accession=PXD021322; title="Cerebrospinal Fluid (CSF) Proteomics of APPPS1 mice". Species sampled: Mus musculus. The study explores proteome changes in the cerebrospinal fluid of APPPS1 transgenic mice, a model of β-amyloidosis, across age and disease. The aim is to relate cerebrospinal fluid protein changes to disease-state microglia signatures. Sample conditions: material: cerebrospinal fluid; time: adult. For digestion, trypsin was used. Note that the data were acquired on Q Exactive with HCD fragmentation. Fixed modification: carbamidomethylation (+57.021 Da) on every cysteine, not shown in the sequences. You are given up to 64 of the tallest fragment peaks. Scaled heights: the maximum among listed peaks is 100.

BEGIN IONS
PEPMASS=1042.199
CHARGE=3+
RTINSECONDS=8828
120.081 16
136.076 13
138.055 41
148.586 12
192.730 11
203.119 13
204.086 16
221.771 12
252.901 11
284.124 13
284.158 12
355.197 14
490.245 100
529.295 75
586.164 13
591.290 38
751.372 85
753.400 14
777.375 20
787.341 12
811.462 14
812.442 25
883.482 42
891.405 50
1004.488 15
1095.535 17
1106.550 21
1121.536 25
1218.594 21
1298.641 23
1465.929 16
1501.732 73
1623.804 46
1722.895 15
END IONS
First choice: TKEAVPSVAPSGLSGGGGAPGELTINWTPMSR - high
PTMs: none | Elemental formula: C135H218N38O45S | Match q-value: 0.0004 | Organism: Mus musculus | Observed mass: 3123.575 Da | Order not fixed by the main ion series: T1-V5, P6-V8, P10-A19, P20-T24, P29-R32
Fragment ions:
| m/z | ion |
|---|---|
| 284.12 | PGE internal |
| 284.16 | VPS internal |
| 355.20 | AVPS internal |
| 490.25 | y4 |
| 529.30 | b5 |
| 591.29 | y5 |
| 751.37 | y13(2+) |
| 777.38 | y6 |
| 812.44 | b8 |
| 883.48 | b9 |
| 891.41 | y7 |
| 1004.49 | y8 |
| 1121.54 | y23(2+) |
| 1298.64 | y27(2+) |
| 1501.73 | y13 |
| 1623.80 | b19 |